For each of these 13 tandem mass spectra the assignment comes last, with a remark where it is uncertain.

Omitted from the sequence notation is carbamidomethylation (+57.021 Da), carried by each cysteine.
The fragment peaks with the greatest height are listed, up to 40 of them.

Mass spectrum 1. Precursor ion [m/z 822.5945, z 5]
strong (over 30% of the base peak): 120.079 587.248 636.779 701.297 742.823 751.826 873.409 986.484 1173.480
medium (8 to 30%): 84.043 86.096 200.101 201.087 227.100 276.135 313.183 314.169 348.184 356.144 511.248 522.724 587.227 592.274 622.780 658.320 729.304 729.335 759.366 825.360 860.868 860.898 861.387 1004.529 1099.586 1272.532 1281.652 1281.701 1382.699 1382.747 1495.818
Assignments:
mz,ion
348.184,y3 +SNK
511.248,y4 +Y
658.320,y5 +F
759.366,y6 +T
873.409,y7 +N
986.484,y8 +I
1099.586,y9 +I
1281.701,y11-18
1495.818,y13-64
314.169,int AEI
84.043,imm E-18
86.096,imm L/I
120.079,imm F
Assignment: [Acetyl]-PEEVHHGEEEVETFAFQAEIAQLM[Oxidation]SLIINTFYSNK (tentative)

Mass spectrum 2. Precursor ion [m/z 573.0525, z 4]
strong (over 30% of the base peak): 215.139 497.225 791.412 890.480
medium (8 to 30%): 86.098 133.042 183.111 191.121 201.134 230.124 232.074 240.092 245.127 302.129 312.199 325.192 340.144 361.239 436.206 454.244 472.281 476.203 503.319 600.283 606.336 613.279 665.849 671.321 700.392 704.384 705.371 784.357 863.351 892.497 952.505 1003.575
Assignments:
mz,ion
361.239,y3 +TIK
704.384,y6 +VDE
791.412,y7 +S
890.480,y8 +V
1003.575,y9 +I
472.281,y4-18
665.849,y12-17^2
86.098,imm L/I
133.042,imm C(cam)
Assignment: INALTAASEAACLIVSVDETIK (tentative)

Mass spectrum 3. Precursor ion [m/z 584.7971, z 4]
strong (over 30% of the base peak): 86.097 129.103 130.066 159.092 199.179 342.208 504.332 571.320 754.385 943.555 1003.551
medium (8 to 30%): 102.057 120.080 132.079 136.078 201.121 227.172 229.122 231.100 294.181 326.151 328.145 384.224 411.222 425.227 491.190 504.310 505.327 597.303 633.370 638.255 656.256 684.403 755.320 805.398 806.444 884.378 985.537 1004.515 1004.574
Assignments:
mz,ion
294.181,y2 +FK
504.310,y4 +PL
633.370,y5 +E
1003.551,y9
754.385,y13^2
227.172,b2 +LL
342.208,b3 +D
129.103,y1-18
985.537,y9-18
199.179,a2
229.122,int LD
231.100,int TE
86.097,imm L/I
120.080,imm F
159.092,imm W
Assignment: LLDLSWTESCKPTATEPLFK (good)
PTMs: only the fixed ones | Protein: Protein mono-ADP-ribosyltransferase PARP4 (PARP4, Q9UKK3) | Organism: Homo sapiens

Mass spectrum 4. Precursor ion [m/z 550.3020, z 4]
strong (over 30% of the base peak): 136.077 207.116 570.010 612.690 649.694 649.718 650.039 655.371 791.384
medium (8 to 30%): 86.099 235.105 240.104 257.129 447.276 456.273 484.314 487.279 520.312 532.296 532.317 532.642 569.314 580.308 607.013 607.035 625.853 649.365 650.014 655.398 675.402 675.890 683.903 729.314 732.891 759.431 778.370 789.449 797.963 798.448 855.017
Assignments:
mz,ion
520.312,y8^2
683.903,y11^2 +VLD
456.273,y11^3
797.963,y13^2 +LD
532.296,y13^3
570.010,y14^3 +I
612.690,y15^3 +Q
655.371,y16^3 +Q
235.105,b2 +AY
447.276,y7-17^2
569.314,y9-17^2
625.853,y10-17^2
675.402,y11-17^2
732.891,y12-17^2
789.449,y13-17^2
207.116,a2
86.099,imm L/I
136.077,imm Y
Assignment: AYQQILDVLDENRRPVLR (good)
PTMs: none | Protein: Mitochondrial fission factor (MFF, Q9GZY8) | Organism: Homo sapiens

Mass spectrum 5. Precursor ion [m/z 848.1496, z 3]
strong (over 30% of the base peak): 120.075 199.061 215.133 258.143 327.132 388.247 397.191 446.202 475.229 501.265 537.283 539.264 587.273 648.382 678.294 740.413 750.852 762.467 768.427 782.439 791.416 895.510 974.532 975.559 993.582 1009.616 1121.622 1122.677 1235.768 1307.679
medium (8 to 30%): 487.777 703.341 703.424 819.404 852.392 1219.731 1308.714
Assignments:
mz,ion
974.532,y8
487.777,y8^2
1307.679,y10 +WF
1009.616,b10
1122.677,b11 +I
1235.768,b12 +I
258.143,y2-17
327.132,int PDN
Assignment: KVPAITLTANIIWFPDNFLIQK (tentative)

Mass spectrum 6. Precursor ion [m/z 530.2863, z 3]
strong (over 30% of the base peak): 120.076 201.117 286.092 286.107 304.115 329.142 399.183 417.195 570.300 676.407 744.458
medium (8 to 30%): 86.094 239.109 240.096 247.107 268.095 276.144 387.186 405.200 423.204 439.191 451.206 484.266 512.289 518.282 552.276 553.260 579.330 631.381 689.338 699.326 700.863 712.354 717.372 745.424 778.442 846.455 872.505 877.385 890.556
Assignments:
mz,ion
405.200,y3 +EEK
518.282,y4 +I
744.458,y6 +LL
872.505,y7 +Q
387.186,y3-18
239.109,b2-18
240.096,b2-17
439.191,b4-18
552.276,b5-18
553.260,b5-17
86.094,imm L/I
Assignment: QQEALFQLLIEEK (good)
PTMs: none | Protein: Inositol polyphosphate 1-phosphatase (INPP1, P49441) | Organism: Homo sapiens

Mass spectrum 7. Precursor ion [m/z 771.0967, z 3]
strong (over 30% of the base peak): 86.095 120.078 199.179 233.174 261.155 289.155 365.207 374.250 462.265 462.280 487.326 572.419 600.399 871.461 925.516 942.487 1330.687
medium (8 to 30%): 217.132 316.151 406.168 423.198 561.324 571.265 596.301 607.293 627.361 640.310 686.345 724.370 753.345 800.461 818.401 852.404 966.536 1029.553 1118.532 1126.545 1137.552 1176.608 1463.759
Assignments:
mz,ion
462.265,y4
871.461,y7 +FYV
1029.553,y9 +SA
1176.608,y10 +F
1330.687,y12 +PG
487.326,b4
199.179,a2
423.198,int PGNPG
86.095,imm L/I
120.078,imm F
Assignment: LLIFIIPGNPGFSAFYVPFAK (good)
PTMs: none | Protein: Lipid droplet-associated hydrolase (LDAH, Q9H6V9) | Organism: Homo sapiens

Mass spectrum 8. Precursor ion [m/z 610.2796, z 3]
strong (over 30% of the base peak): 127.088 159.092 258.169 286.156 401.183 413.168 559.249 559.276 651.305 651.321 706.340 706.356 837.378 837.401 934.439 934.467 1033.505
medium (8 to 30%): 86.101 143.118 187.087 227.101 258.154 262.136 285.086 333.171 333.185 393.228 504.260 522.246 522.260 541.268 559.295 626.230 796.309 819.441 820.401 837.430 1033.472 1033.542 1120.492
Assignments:
mz,ion
393.228,y3 +AFR
651.305,y5 +EE
837.378,y6 +W
1033.505,y8 +PV
522.260,b5
504.260,y4-18
143.118,a2
159.092,imm W
Assignment: AVYSTNCPVWEEAFR (good)
PTMs: only the fixed ones | Protein: Extended synaptotagmin-1 (ESYT1, Q9BSJ8) | Organism: Homo sapiens

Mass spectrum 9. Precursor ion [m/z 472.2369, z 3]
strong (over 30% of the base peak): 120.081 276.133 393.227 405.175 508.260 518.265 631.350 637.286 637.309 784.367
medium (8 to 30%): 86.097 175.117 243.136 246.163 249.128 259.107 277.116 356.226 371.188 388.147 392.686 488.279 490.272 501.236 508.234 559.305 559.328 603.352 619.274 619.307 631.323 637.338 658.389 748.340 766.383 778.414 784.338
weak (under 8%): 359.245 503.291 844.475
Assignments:
mz,ion
175.117,y1 +R
393.227,y3 +FA
508.260,y4 +D
637.286,y5 +E
784.367,y6 +F
392.686,y6^2
276.133,b2 +FQ
405.175,b3 +E
518.265,b4 +L
631.350,b5 +I
778.414,b6 +F
619.274,y5-18
259.107,b2-17
388.147,b3-17
501.236,b4-17
603.352,a5
243.136,int EL
503.291,int ELIF
86.097,imm L/I
120.081,imm F
Assignment: FQELIFEDFAR (firm)
PTMs: none | Protein: Protein Niban 2 (NIBAN2, Q96TA1) | Organism: Homo sapiens

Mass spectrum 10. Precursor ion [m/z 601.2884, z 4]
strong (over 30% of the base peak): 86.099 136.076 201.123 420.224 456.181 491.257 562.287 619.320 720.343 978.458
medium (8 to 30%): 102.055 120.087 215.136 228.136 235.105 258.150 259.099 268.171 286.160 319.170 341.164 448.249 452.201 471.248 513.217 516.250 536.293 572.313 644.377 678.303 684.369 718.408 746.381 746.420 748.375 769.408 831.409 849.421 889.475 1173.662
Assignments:
mz,ion
319.170,y3 +GSR
420.224,y4 +T
491.257,y5 +A
562.287,y6 +A
619.320,y7 +G
849.421,y9 +ET
978.458,y10 +E
228.136,b3 +AGV
769.408,b8
831.409,y9-18
201.123,int SL
341.164,int GPW
471.248,int VLEE
86.099,imm L/I
102.055,imm E
Assignment: AGVLEELGPWGDSLEETGAATGSR (good)
PTMs: none | Protein: Protein AHNAK2 (AHNAK2, Q8IVF2) | Organism: Homo sapiens

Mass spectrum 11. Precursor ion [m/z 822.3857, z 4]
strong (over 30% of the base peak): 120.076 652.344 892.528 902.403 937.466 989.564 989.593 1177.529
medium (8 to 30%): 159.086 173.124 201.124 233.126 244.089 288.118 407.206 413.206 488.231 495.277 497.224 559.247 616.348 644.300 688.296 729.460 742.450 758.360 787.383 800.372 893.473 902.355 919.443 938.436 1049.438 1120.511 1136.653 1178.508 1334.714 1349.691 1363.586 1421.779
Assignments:
mz,ion
652.344,y7
937.466,y10 +PST
1349.691,y14
559.247,b5
688.296,b6 +E
902.403,b8 +VD
1049.438,b9 +F
1120.511,b10 +A
1177.529,b11 +G
1363.586,b12 +W
407.206,int PTHA
Assignment: RSDAEEVDFAGWLCSTIGLNQPSTPTHAAGV (good)
PTMs: only the fixed ones | Protein: Dual specificity mitogen-activated protein kinase kinase 1 (MAP2K1, Q02750) | Organism: Homo sapiens

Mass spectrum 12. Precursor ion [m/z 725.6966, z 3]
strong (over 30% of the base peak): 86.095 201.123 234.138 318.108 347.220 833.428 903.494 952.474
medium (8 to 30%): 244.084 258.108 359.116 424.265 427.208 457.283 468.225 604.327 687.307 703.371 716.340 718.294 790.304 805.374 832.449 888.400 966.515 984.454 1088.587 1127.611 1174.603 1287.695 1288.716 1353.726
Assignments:
mz,ion
604.327,y5
832.449,y7 +EV
903.494,y8 +A
1287.695,y12
318.108,b3 +AMD
457.283,y4-18
984.454,b9-17
359.116,int DQD
86.095,imm L/I
Assignment: AMDLDQDVLSALAEVEQLSK (good)
PTMs: none | Protein: Laminin subunit beta-1 (LAMB1, P07942) | Organism: Homo sapiens

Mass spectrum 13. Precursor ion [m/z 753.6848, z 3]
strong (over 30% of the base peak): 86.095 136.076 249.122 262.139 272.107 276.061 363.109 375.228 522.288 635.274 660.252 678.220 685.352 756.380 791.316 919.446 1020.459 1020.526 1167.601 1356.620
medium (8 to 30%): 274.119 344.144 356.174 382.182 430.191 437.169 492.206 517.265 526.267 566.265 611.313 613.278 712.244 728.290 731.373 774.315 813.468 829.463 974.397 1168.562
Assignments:
mz,ion
262.139,y2 +DK
375.228,y3 +L
522.288,y4 +F
685.352,y5 +Y
756.380,y6 +A
919.446,y7 +Y
791.316,b7
344.144,int DLD
86.095,imm L/I
136.076,imm Y
Assignment: SCDLDSLISTFTYAYFLDK (good)
PTMs: only the fixed ones | Protein: Protein prune homolog 2 (PRUNE2, Q8WUY3) | Organism: Homo sapiens

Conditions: Taxon: Homo sapiens. Tryptic digest of 4 µg cell lysate injected directly on a 2 m, 100 µm i.d. monolithic silica C18 capillary column; 8 h gradient at 500 nL/min; TripleTOF 5600; UniProt search, 1% FDR. The peptides result from digestion with trypsin. These spectra were measured on TripleTOF 5600.